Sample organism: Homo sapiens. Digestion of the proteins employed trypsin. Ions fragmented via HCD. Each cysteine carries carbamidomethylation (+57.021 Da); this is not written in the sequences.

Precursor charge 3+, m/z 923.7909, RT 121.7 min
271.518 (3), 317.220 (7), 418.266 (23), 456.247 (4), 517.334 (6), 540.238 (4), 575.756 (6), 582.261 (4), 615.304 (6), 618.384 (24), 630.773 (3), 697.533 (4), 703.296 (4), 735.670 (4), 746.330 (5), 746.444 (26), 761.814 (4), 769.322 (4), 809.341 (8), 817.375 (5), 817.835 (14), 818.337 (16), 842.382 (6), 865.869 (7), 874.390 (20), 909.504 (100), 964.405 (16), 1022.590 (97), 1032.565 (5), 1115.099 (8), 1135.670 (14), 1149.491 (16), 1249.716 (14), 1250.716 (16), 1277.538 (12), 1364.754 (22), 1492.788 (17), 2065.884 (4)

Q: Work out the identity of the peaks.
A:
317.220,y3
418.266,y4
456.247,int(DNIL)
517.334,y5
615.304,b5
618.384,y6
630.773,b11-NH3²⁺
703.296,b12²⁺
746.330,b6
746.444,y7
809.341,b14-NH3²⁺
817.375,b7
817.835,b14²⁺
818.337,b14²⁺ iso1
865.869,b15-NH3²⁺
874.390,b15²⁺
909.504,y8
964.405,b8
1022.590,y9
1135.670,y10
1149.491,b10
1249.716,y11
1250.716,y11 iso1
1277.538,b11
1364.754,y12
1492.788,y13

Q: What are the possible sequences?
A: LKEEDMAM[+15.9949]NAQQDNILYQTVTGLK
Confidence: confident
Competing matches: none in contention

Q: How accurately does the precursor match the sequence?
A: +5.3 ppm, based on a calculated m/z of 923.7860.

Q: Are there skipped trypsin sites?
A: The chain stayed uncut after K2, which makes 1.

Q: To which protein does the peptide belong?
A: Serine/threonine-protein kinase RIO1 (RIOK1, Q9BRS2), residues 450 to 473.